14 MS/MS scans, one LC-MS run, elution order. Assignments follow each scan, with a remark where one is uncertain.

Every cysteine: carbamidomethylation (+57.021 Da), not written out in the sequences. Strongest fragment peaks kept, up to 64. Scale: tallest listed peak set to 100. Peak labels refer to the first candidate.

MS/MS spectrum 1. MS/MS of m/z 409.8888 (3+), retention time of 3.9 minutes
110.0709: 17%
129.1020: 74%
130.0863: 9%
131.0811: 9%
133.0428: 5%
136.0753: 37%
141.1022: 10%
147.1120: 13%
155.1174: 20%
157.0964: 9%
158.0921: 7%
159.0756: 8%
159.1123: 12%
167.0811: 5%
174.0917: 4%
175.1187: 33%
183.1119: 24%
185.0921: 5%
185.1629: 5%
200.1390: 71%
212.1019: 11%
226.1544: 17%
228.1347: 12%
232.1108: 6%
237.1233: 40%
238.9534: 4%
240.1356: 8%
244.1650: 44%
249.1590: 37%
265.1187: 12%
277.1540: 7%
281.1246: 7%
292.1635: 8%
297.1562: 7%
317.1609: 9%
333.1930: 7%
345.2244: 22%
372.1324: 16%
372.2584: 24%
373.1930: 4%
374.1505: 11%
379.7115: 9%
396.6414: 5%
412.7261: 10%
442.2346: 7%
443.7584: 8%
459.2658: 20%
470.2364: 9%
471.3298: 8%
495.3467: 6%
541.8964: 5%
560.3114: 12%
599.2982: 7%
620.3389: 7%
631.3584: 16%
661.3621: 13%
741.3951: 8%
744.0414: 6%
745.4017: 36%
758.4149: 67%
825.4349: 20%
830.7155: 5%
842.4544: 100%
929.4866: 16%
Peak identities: 147.11 [y1], 244.17 [y2], 372.26 [y3], 471.33 [y4], 631.36 [y5], 745.40 [y6], 842.45 [y7], 929.49 [y8], 228.13 [b2], 129.10 [y1-H2O], 130.09 [y1-NH3], 226.15 [y2-H2O], 825.43 [y7-NH3], 200.14 [a2], 372.13 [int(PNC)], 374.15 [int(NCV)], 599.30 [int(PNCVK)], 133.04 [imm(C(cam))]
Candidate peptides:
1. NLASPNCVKPK (confidence 0.99)
PTMs: only the fixed ones
Chemical formula: C52H90N16O16S
Bond coverage: 9 of 10
Measured neutral mass: 1226.645 Da

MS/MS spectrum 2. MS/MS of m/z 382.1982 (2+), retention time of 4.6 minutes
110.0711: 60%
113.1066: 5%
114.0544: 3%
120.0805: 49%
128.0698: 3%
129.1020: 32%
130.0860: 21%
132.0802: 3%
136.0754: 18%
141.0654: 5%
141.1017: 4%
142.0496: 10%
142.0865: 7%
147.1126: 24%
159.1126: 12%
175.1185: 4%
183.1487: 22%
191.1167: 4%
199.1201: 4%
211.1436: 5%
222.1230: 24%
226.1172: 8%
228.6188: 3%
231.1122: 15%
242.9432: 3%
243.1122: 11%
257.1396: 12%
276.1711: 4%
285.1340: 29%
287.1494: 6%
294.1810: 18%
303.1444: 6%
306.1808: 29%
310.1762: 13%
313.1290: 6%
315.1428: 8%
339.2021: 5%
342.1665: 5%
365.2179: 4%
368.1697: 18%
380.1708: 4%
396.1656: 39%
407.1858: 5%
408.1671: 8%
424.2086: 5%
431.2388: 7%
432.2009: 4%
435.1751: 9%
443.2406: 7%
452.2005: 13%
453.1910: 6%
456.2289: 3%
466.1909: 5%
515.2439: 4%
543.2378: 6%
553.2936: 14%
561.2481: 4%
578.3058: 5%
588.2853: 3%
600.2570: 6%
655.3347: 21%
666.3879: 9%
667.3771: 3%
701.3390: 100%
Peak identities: nothing assigned
Candidate peptides: none found
Measured neutral mass: 762.382 Da

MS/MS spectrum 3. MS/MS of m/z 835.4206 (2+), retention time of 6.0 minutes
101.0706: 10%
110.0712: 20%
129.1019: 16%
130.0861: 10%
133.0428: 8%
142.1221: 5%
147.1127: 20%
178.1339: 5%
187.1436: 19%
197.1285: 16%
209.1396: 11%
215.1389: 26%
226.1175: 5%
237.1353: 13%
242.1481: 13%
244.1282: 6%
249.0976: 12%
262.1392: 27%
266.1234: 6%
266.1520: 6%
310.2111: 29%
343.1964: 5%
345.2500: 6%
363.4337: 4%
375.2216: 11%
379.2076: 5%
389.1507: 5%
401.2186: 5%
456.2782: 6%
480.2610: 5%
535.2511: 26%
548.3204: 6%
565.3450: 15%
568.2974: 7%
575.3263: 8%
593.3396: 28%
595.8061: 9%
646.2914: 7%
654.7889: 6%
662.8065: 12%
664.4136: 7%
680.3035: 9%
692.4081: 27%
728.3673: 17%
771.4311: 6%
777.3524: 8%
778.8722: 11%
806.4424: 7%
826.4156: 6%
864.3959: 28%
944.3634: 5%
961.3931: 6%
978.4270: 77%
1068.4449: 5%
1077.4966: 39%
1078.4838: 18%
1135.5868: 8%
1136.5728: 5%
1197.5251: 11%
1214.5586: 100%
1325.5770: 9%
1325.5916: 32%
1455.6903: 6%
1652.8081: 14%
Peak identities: 147.11 [y1], 262.14 [y2], 375.22 [y3], 535.25 [y4], 777.35 [y6], 864.40 [y7], 978.43 [y8], 1077.50 [y9], 1214.56 [y10], 1455.69 [y12], 728.37 [y12++], 778.87 [y13++], 215.14 [b2], 456.28 [b4], 593.34 [b5], 692.41 [b6], 806.44 [b7], 1135.59 [b10], 568.30 [b10++], 129.10 [y1-H2O], 130.09 [y1-NH3], 244.13 [y2-H2O], 646.29 [y5-NH3], 961.39 [y8-NH3], 1197.53 [y10-NH3], 1325.59 [y11-NH3], 662.81 [y11-H2O++], 197.13 [b2-H2O], 310.21 [b3-H2O], 575.33 [b5-H2O], 187.14 [a2], 565.35 [a5], 664.41 [a6], 826.42 [parent-H2O++], 209.14 [int(HV-CO)], 237.14 [int(HV)], 242.15 [int(LQ)], 266.12 [int(QH)], 343.20 [int(TLQ)], 379.21 [int(LQH)], 389.15 [int(CLD)], 101.07 [imm(Q)], 110.07 [imm(H)], 133.04 [imm(C(cam))]
Candidate peptides:
1. LTLQHVNSNQCLDK (confidence 0.99)
PTMs: only the fixed ones
Chemical formula: C69H116N22O24S
Bond coverage: 11 of 13
Measured neutral mass: 1668.827 Da

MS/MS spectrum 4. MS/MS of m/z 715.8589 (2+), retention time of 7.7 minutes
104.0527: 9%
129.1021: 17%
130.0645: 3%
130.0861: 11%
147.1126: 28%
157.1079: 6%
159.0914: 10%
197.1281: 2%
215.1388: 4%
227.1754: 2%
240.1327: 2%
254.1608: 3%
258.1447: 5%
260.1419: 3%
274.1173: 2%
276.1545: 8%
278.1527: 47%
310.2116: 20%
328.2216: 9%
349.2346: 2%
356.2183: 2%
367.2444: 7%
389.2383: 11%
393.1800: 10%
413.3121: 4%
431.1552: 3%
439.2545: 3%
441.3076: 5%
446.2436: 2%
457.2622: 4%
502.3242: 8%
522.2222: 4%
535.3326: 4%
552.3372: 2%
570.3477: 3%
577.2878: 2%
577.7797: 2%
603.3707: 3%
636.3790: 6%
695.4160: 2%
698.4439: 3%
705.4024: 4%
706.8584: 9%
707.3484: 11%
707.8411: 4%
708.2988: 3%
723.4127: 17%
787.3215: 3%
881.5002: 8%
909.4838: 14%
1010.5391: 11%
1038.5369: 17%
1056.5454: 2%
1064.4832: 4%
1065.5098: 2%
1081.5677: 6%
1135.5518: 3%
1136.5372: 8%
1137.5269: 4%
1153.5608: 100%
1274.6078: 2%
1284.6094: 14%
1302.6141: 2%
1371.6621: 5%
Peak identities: 147.11 [y1], 278.15 [y2], 393.18 [y3], 522.22 [y4], 708.30 [y5], 1274.61 [y11], 254.16 [b2], 367.24 [b3], 535.33 [b5], 636.38 [b6], 723.41 [b7], 909.48 [b8], 1038.54 [b9], 1153.56 [b10], 577.29 [b10++], 1284.61 [b11], 129.10 [y1-H2O], 130.09 [y1-NH3], 260.14 [y2-H2O], 349.23 [b3-H2O], 705.40 [b7-H2O], 446.24 [b8-H2O++], 1135.55 [b10-H2O], 1136.54 [b10-NH3], 695.42 [a7], 881.50 [a8], 1010.54 [a9], 706.86 [parent-H2O++], 707.35 [parent-NH3++], 274.12 [int(SW)], 431.16 [int(WED)], 104.05 [imm(M)], 159.09 [imm(W)]
Candidate peptides:
1. RPLPATSWEDMK (confidence 0.99)
PTMs: none
Chemical formula: C63H99N17O19S
Bond coverage: 10 of 11
Measured neutral mass: 1429.703 Da

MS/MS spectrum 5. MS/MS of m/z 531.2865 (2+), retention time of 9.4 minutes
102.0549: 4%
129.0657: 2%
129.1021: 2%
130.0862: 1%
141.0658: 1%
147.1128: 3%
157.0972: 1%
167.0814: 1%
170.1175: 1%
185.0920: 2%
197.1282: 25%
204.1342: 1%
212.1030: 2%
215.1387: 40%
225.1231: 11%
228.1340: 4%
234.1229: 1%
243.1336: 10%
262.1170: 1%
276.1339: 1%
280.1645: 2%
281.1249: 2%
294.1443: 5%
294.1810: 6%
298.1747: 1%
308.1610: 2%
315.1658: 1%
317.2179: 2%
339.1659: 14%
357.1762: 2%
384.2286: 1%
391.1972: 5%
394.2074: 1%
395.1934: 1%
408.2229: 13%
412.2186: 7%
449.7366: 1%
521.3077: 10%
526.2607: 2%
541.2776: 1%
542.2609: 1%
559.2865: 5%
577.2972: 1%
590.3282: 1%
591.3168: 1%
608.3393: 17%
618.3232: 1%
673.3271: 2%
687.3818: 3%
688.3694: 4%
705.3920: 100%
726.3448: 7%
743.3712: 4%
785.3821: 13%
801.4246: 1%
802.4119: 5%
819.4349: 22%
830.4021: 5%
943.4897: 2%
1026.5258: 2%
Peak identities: 147.11 [y1], 294.18 [y2], 408.22 [y3], 521.31 [y4], 608.34 [y5], 705.39 [y6], 819.43 [y7], 243.13 [b2], 357.18 [b3], 129.10 [y1-H2O], 130.09 [y1-NH3], 391.20 [y3-NH3], 590.33 [y5-H2O], 591.32 [y5-NH3], 687.38 [y6-H2O], 688.37 [y6-NH3], 801.42 [y7-H2O], 802.41 [y7-NH3], 225.12 [b2-H2O], 339.17 [b3-H2O], 102.05 [a1], 215.14 [a2], 157.10 [int(PS-CO)], 167.08 [int(PS-H2O)], 185.09 [int(PS)], 212.10 [int(NP)], 228.13 [int(LN)], 234.12 [int(NF-CO)], 262.12 [int(NF)], 280.16 [int(PSL-H2O)], 298.17 [int(PSL)], 315.17 [int(SLN)], 412.22 [int(LNPS)], 559.29 [int(PSLNF)]
Candidate peptides:
1. ELNPSLNFK (confidence 0.98)
PTMs: none
Chemical formula: C48H76N12O15
Bond coverage: 7 of 8
Measured neutral mass: 1060.558 Da

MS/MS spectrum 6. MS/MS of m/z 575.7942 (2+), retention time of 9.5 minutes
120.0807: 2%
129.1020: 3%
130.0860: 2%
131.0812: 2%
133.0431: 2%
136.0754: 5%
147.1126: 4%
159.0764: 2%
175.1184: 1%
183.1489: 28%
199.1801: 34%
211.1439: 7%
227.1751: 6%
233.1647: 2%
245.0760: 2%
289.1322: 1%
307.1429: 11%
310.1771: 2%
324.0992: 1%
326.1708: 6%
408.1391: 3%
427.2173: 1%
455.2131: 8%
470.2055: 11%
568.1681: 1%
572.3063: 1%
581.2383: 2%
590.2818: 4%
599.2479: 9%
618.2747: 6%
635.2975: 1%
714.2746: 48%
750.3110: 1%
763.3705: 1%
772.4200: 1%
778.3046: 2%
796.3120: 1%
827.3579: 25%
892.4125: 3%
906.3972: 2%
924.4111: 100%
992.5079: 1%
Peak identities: 147.11 [y1], 307.14 [y2], 470.21 [y3], 599.25 [y4], 714.27 [y5], 827.36 [y6], 924.41 [y7], 227.18 [b2], 129.10 [y1-H2O], 130.09 [y1-NH3], 289.13 [y2-H2O], 581.24 [y4-H2O], 906.40 [y7-H2O], 199.18 [a2], 183.15 [int(IP-CO)], 211.14 [int(IP)], 245.08 [int(DE)], 324.10 [int(YC)], 326.17 [int(PID)], 408.14 [int(DEY)], 455.21 [int(PIDE)], 568.17 [int(DEYC)], 618.27 [int(PIDEY)], 778.30 [int(PIDEYC)], 133.04 [imm(C(cam))], 136.08 [imm(Y)]
Candidate peptides:
1. LIPIDEYCK (confidence 0.99)
PTMs: only the fixed ones
Chemical formula: C52H83N11O16S
Bond coverage: 7 of 8
Measured neutral mass: 1149.574 Da

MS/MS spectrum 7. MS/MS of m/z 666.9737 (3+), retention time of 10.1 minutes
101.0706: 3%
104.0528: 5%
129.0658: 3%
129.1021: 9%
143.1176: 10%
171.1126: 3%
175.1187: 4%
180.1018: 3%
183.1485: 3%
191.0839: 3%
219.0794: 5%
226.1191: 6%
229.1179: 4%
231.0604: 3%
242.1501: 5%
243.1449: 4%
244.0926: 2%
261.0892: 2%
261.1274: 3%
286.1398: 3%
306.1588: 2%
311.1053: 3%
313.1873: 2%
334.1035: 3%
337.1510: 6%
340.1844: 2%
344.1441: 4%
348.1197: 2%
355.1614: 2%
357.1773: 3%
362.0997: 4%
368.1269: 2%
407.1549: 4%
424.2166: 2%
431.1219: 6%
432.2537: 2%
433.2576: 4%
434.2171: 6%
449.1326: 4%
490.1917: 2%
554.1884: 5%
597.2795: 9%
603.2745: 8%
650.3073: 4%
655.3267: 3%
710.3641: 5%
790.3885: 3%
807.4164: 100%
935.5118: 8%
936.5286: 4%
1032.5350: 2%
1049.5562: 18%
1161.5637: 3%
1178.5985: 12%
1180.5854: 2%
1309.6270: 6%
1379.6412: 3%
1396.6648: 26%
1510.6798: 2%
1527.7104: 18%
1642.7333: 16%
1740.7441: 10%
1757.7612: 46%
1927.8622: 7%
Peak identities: 175.12 [y1], 306.16 [y2], 434.22 [y3], 597.28 [y4], 710.36 [y5], 807.42 [y6], 935.51 [y7], 1049.56 [y8], 1178.60 [y9], 1309.63 [y10], 655.33 [y10++], 1396.66 [y11], 1527.71 [y12], 1642.73 [y13], 1757.76 [y14], 1927.86 [y16], 129.07 [b2], 242.15 [b3], 357.18 [b4], 790.39 [y6-NH3], 1032.54 [y8-NH3], 1161.56 [y9-NH3], 1379.64 [y11-NH3], 1510.68 [y12-NH3], 1740.74 [y14-NH3], 101.07 [a2], 143.12 [int(GI-CO)], 171.11 [int(GI)], 191.08 [int(MS-CO)], 219.08 [int(MS)], 229.12 [int(ID)], 231.06 [int(DD)], 243.14 [int(NK)], 244.09 [int(EN)], 261.09 [int(ME)], 286.14 [int(GID)], 334.10 [int(DMS)], 344.14 [int(IDD)], 348.12 [int(SME)], 362.10 [int(DDM)], 449.13 [int(DDMS)], 104.05 [imm(M)]
Candidate peptides:
1. AGIDDMSMENKPLYQMR (confidence 0.99)
PTMs: none
Chemical formula: C83H135N23O28S3
Bond coverage: 16 of 16
Measured neutral mass: 1997.899 Da

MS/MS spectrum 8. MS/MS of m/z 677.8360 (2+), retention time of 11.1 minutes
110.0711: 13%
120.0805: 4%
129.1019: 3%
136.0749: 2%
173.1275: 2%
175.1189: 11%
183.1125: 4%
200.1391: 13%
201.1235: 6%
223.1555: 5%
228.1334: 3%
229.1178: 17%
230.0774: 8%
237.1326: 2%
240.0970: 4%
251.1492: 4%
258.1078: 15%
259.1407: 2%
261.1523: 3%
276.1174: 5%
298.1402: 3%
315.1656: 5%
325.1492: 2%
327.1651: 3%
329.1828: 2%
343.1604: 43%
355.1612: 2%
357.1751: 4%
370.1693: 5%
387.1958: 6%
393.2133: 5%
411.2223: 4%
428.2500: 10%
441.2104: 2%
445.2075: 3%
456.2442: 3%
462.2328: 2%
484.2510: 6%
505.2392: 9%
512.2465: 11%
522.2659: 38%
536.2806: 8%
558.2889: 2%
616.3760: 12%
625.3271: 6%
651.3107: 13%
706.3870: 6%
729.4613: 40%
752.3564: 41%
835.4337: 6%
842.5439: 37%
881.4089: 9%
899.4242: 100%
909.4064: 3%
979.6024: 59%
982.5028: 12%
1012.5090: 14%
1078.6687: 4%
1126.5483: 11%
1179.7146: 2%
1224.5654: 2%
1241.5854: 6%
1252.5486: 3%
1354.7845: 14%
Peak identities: 175.12 [y1], 522.27 [y4], 651.31 [y5], 752.36 [y6], 899.42 [y7], 1012.51 [y8], 1126.55 [y9], 1241.59 [y10], 229.12 [b2], 343.16 [b3], 456.24 [b4], 505.24 [y4-NH3], 881.41 [y7-H2O], 441.21 [y7-H2O++], 325.15 [b3-H2O], 201.12 [a2], 315.17 [a3], 428.25 [a4], 200.14 [int(NI-CO)], 228.13 [int(NI)], 230.08 [int(DN)], 120.08 [imm(F)], 136.07 [imm(Y)]
Candidate peptides:
1. IDNIFTEPYSR (confidence 0.99)
PTMs: none
Chemical formula: C61H91N15O20
Bond coverage: 8 of 10
Measured neutral mass: 1353.657 Da

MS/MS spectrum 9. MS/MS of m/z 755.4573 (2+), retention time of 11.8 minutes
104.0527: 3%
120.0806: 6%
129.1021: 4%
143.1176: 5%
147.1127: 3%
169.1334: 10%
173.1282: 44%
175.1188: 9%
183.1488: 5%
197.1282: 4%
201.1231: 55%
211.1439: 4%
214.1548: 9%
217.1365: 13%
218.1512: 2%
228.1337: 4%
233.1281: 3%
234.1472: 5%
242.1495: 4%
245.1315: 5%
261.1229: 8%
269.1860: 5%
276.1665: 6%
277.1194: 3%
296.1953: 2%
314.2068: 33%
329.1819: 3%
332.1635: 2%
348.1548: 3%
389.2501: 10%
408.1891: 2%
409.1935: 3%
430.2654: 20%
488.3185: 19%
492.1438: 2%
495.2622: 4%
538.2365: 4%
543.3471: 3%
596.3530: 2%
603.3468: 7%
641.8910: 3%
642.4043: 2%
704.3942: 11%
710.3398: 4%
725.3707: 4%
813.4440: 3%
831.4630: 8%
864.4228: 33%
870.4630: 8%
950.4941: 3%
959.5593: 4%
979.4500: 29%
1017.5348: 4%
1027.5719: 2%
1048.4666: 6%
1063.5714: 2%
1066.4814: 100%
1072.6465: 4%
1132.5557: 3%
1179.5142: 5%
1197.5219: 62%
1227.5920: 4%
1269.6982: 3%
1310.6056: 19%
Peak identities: 147.11 [y1], 831.46 [y7], 959.56 [y8], 1072.65 [y9], 641.89 [y11++], 228.13 [b2], 129.10 [y1-H2O], 104.05 [imm(M)]
Candidate peptides:
1. LNPIIKPLMETIK (confidence 0.90)
PTMs: none
Chemical formula: C70H124N16O18S
Bond coverage: 5 of 12
Measured neutral mass: 1508.900 Da
Probably mixed in: DDFDFGTMGHVIR, 2+, precursor 755.34. Ions: 175.12 [y1], 813.44 [y7], 870.46 [y8], 1017.53 [y9], 1132.56 [y10]

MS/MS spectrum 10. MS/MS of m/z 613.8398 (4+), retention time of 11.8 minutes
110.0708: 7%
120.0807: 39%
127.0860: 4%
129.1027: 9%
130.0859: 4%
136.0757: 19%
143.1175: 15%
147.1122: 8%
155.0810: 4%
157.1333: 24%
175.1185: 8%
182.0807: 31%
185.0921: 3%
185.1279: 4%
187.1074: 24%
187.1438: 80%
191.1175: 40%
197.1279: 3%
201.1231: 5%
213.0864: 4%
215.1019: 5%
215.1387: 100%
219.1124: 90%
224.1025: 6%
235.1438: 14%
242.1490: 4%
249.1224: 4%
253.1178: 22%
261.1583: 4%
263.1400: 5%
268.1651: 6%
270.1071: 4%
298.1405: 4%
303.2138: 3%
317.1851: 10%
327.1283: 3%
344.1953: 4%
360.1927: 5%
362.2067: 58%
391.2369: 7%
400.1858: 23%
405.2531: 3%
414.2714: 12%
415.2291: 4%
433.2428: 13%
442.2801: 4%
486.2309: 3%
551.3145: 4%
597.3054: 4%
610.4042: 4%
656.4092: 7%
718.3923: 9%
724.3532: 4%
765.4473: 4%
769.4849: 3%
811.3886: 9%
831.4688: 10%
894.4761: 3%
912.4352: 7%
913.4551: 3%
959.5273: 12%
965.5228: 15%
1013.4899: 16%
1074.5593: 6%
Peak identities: nothing assigned
Candidate peptides: not identified
Measured neutral mass: 2451.330 Da

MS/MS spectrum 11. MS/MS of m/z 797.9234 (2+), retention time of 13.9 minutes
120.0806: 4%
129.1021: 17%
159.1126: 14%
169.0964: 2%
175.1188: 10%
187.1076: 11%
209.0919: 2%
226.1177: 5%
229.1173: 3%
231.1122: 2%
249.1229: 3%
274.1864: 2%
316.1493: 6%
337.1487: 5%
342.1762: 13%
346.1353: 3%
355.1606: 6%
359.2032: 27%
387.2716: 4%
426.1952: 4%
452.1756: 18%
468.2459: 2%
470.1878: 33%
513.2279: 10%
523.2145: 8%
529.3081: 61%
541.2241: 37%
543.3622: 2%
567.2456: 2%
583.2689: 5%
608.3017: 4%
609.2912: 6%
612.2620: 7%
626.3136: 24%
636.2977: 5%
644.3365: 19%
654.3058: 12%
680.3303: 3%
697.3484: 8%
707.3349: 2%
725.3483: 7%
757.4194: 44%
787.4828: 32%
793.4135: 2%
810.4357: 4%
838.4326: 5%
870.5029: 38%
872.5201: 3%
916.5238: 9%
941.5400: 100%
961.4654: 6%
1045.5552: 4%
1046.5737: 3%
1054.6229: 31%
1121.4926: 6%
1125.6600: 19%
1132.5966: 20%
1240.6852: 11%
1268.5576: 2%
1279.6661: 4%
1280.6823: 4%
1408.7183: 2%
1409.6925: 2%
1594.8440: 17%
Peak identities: 175.12 [y1], 359.20 [y3], 529.31 [y5], 644.34 [y6], 757.42 [y7], 870.50 [y8], 941.54 [y9], 1054.62 [y10], 1125.66 [y11], 1240.69 [y12], 355.16 [b3], 470.19 [b4], 541.22 [b5], 654.31 [b6], 725.35 [b7], 838.43 [b8], 342.18 [y3-NH3], 337.15 [b3-H2O], 452.18 [b4-H2O], 523.21 [b5-H2O], 636.30 [b6-H2O], 707.33 [b7-H2O], 513.23 [a5], 626.31 [a6], 697.35 [a7], 810.44 [a8], 1594.84 [parent], 229.12 [int(LD)]
Candidate peptides:
1. [Gln->pyro-Glu]-QDKDAIAILDGIPSR (confidence 0.99)
PTMs: cyclisation to pyroglutamate on the N-terminus
Chemical formula: C69H115N19O24
Bond coverage: 10 of 14
Measured neutral mass: 1593.832 Da

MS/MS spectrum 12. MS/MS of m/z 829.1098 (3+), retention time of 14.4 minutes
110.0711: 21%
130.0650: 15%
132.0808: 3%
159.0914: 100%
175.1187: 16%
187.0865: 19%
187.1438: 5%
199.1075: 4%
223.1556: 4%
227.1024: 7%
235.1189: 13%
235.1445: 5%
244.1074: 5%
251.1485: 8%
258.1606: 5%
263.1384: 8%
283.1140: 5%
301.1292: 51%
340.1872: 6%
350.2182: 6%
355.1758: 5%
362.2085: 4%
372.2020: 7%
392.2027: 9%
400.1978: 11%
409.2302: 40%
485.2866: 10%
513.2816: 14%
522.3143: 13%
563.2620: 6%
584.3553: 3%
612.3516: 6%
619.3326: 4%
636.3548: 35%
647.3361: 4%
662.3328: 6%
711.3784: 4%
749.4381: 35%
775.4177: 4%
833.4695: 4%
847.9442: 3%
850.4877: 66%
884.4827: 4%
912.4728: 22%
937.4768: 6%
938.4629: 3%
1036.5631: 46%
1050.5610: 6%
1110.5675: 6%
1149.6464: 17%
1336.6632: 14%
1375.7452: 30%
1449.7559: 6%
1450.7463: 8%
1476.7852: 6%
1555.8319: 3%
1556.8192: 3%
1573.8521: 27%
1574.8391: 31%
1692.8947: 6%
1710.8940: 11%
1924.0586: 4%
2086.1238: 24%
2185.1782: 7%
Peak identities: 175.12 [y1], 409.23 [y3], 522.31 [y4], 636.35 [y5], 749.44 [y6], 850.49 [y7], 1036.56 [y8], 1149.65 [y9], 1375.75 [y11], 1476.79 [y12], 1573.85 [y13], 1710.89 [y14], 2086.12 [y17], 2185.18 [y18], 301.13 [b3], 400.20 [b4], 563.26 [b5], 662.33 [b6], 775.42 [b7], 912.47 [b8], 1110.57 [b10], 1336.66 [b12], 1449.76 [b13], 392.20 [y3-NH3], 619.33 [y5-NH3], 833.47 [y7-NH3], 1555.83 [y13-H2O], 1556.82 [y13-NH3], 1692.89 [y14-H2O], 283.11 [b3-H2O], 372.20 [a4], 884.48 [a8], 199.11 [int(PT)], 223.16 [int(LH-CO)], 227.10 [int(PE)], 235.12 [int(HP)], 235.14 [int(VY-CO)], 244.11 [int(GW)], 251.15 [int(LH)], 263.14 [int(VY)], 340.19 [int(PEL)], 350.22 [int(VLH)], 362.21 [int(VYV)], 513.28 [int(YVLH)], 110.07 [imm(H)], 159.09 [imm(W)]
Candidate peptides:
1. GGWVYVLHPTPELWTLNLPHR (confidence 0.99)
PTMs: none
Chemical formula: C119H173N31O28
Bond coverage: 16 of 20
Measured neutral mass: 2484.308 Da

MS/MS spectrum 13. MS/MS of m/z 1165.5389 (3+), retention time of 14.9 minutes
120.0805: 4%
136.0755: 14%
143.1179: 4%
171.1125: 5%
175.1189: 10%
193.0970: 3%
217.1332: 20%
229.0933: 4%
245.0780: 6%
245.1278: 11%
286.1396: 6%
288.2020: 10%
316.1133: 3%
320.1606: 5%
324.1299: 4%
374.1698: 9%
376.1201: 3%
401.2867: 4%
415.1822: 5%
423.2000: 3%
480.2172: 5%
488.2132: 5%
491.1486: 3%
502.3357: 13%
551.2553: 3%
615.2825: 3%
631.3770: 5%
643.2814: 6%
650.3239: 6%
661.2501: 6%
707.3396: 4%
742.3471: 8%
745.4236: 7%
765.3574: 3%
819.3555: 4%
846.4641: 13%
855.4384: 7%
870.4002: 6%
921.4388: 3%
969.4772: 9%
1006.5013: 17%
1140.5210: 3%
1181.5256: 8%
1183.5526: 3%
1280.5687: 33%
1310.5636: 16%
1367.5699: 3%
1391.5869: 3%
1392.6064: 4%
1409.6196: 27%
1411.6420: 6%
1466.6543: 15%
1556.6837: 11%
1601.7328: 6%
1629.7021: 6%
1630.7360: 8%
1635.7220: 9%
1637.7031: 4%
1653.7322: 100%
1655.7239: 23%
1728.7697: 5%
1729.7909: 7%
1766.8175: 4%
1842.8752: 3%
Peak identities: 175.12 [y1], 288.20 [y2], 401.29 [y3], 502.34 [y4], 631.38 [y5], 745.42 [y6], 846.46 [y7], 1006.50 [y8], 1280.57 [y10], 1556.68 [y12], 1653.73 [y13], 1766.82 [y14], 171.11 [b2], 286.14 [b3], 415.18 [b4], 661.25 [b6], 1181.53 [b11], 1310.56 [b12], 1466.65 [b14], 921.44 [b17++], 1635.72 [y13-H2O], 1392.61 [b13-NH3], 143.12 [a2], 217.13 [int(PF-CO)], 245.08 [int(DE)], 245.13 [int(PF)], 316.11 [int(ADE)], 320.16 [int(VGY)], 324.13 [int(GHE)], 374.17 [int(PFE)], 423.20 [int(GHEV)], 488.21 [int(PFEN)], 120.08 [imm(F)], 136.08 [imm(Y)]
Candidate peptides:
1. VADEMDVNIGHEVGYVIPFENCCTNETILR (confidence 0.99)
PTMs: only the fixed ones
Chemical formula: C149H232N40O51S3
Bond coverage: 19 of 29
Measured neutral mass: 3493.595 Da

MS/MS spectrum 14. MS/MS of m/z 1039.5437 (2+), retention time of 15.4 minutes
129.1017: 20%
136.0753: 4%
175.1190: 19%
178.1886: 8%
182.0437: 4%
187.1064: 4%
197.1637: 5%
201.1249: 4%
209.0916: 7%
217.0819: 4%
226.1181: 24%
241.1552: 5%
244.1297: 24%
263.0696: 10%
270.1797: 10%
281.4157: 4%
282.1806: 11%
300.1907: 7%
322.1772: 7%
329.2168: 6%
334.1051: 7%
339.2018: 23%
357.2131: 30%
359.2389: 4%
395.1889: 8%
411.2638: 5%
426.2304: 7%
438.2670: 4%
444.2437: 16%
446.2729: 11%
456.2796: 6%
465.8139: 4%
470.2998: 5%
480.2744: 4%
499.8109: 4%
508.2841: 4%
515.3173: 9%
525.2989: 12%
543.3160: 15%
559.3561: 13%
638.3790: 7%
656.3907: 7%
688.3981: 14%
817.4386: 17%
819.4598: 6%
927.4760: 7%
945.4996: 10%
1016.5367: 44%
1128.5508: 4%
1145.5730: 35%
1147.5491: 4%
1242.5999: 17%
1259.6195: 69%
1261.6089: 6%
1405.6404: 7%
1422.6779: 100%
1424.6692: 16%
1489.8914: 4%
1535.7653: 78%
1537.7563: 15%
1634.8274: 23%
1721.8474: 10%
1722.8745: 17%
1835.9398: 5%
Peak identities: 175.12 [y1], 359.24 [y3], 446.27 [y4], 559.36 [y5], 688.40 [y6], 817.44 [y7], 945.50 [y8], 1016.54 [y9], 1145.57 [y10], 1259.62 [y11], 1422.68 [y12], 1535.77 [y13], 1634.83 [y14], 244.13 [b2], 357.21 [b3], 444.24 [b4], 543.32 [b5], 656.39 [b6], 819.46 [b7], 1128.55 [y10-NH3], 1242.60 [y11-NH3], 226.12 [b2-H2O], 339.20 [b3-H2O], 426.23 [b4-H2O], 525.30 [b5-H2O], 638.38 [b6-H2O], 329.22 [a3], 515.32 [a5], 187.11 [int(SV)], 201.12 [int(LS)], 282.18 [int(LSV-H2O)], 300.19 [int(LSV)], 136.08 [imm(Y)]
Candidate peptides:
1. DKLSVLYNEAQEELSALR (confidence 0.99)
PTMs: none
Chemical formula: C90H148N24O32
Bond coverage: 15 of 17
Measured neutral mass: 2077.073 Da

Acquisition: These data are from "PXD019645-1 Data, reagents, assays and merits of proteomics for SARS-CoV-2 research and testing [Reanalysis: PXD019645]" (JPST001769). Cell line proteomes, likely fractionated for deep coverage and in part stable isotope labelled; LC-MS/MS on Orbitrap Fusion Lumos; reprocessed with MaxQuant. The sample was digested using trypsin. Data were collected on Orbitrap Fusion Lumos.